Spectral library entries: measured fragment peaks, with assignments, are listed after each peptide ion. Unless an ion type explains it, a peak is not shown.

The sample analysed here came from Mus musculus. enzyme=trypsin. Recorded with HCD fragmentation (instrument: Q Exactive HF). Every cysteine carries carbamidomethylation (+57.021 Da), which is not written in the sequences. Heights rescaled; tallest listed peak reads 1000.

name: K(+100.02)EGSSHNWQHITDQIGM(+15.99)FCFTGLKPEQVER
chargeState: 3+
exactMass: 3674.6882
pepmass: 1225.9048
mz_values: [1814.848, 1751.846, 1750.857, 1620.716, 1610.800, 1463.730, 1404.632, 1303.707, 1291.545, 1263.555, 1261.615, 1220.230, 1219.900, 1204.565, 1156.644, 1154.491, 1136.532, 1055.588, 1033.448, 1028.514, 1026.429, 1019.989, 996.501, 964.471, 959.941, 931.428, 907.931, 885.479, 874.887, 866.381, 865.876, 840.346, 810.857, 805.904, 801.847, 757.384, 753.336, 740.348, 732.367, 726.307, 708.286, 702.820, 698.312, 660.331, 652.352, 646.275, 578.822, 531.289, 415.182, 403.229, 358.160, 345.141, 340.150, 330.167, 308.106, 304.162, 201.123, 175.119, 120.081, 110.072]
intensity_values: [29, 49, 38, 60, 47, 92, 73, 96, 80, 36, 59, 94, 35, 208, 151, 105, 82, 232, 47, 50, 79, 47, 51, 36, 68, 74, 95, 267, 188, 40, 31, 97, 112, 71, 26, 1000, 32, 36, 69, 103, 41, 65, 45, 31, 37, 96, 43, 129, 32, 46, 89, 27, 36, 68, 28, 77, 37, 324, 31, 99]
assignment: ["y(15)", "y(15)-CH4SO iso1", "y(15)-CH4SO", "b(13)", "y(13)", "y(12)", "b(11)", "y(11)", "b(10)", "a(10)", "y(21)++", "precursor-NH3+++", "precursor-H2O+++", "precursor-CH4SO+++", "y(10)", "b(9)", "y(19)++", "y(9)", "b(17)++", "y(17)++", "b(8)", "y(17)-NH3++", "y(17)-CH4SO++", "y(16)++", "b(16)++", "b(15)++", "y(15)++", "y(7)", "b(14)++", "b(14)-NH3++", "b(14)-H2O++", "b(7)", "b(13)++", "y(13)++", "b(13)-H2O++", "y(6)", "b(12)++", "y(6)-NH3", "y(12)++", "b(6)", "b(6)-H2O", "b(11)++", "a(6)", "y(5)", "y(11)++", "b(10)++", "y(10)++", "y(4)", "b(3)", "y(3)", "b(2)", "internal TDQ", "b(2)-H2O", "a(2)", "internal FC", "y(2)", "a(1)", "y(1)", "imm. F", "imm. H"]
Assignment confidence: 0.99

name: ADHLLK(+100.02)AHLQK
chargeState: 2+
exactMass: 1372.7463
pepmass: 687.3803
mz_values: [1050.634, 986.509, 958.514, 937.547, 849.447, 824.464, 778.409, 678.377, 614.331, 596.352, 594.349, 550.300, 532.286, 525.315, 522.306, 507.302, 493.757, 484.752, 450.247, 437.215, 419.206, 409.220, 388.255, 379.211, 366.179, 324.131, 322.187, 306.120, 296.136, 275.172, 258.145, 257.161, 253.094, 251.151, 242.151, 225.098, 223.156, 209.104, 187.072, 147.113, 130.087, 129.103, 110.072, 101.071]
intensity_values: [147, 46, 25, 274, 86, 166, 81, 85, 49, 181, 157, 248, 24, 159, 65, 25, 148, 32, 38, 399, 70, 146, 177, 27, 41, 1000, 64, 309, 34, 162, 246, 141, 85, 235, 66, 29, 148, 49, 23, 121, 71, 150, 772, 37]
assignment: ["y(8)", "b(8)", "a(8)", "y(7)", "b(7)", "y(6)", "b(6)", "precursor-H2O++", "b(10)++", "y(5)", "y(9)++", "b(5)", "b(5)-H2O", "y(4)", "a(5)", "y(4)-H2O", "b(8)++", "b(8)-H2O++", "internal AHLQ", "b(4)", "b(4)-H2O", "a(4)", "y(3)", "internal HLQ", "internal DHL", "b(3)", "internal AHL", "b(3)-H2O", "a(3)", "y(2)", "y(2)-NH3", "y(2)-H2O", "internal DH", "internal HL", "internal LQ", "internal DH-CO", "internal HL-CO", "internal AH", "b(2)", "y(1)", "y(1)-NH3", "y(1)-H2O", "imm. H", "imm. Q"]
Assignment confidence: 0.99